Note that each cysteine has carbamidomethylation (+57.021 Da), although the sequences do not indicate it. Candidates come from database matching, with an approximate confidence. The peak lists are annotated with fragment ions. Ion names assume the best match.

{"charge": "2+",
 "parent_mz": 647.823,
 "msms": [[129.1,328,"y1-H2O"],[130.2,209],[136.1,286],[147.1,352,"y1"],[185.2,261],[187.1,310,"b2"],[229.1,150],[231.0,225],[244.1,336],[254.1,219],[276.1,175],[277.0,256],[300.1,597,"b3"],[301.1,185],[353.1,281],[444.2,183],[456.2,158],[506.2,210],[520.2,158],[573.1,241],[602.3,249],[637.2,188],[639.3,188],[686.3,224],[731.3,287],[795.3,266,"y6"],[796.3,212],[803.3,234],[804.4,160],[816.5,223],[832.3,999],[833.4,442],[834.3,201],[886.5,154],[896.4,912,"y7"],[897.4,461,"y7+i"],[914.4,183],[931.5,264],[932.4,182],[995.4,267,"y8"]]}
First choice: ADLVTEM[Oxidation]QMIK 0.60; else ADLVTEMQM[Oxidation]IK 0.40
The fragments leave the site open.
Protein match: Cob(I)yrinic acid a,c-diamide adenosyltransferase (Tery_0786, Q117W8); Protein positions: 164-174; Precursor neutral mass: 1293.631 Da

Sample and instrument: Sample species: Trichodesmium erythraeum IMS101. The sample: strain: IMS101. Proteins were digested with trypsin. Measured on Orbitrap Fusion. Fragment m/z values are accurate only to about 0.5.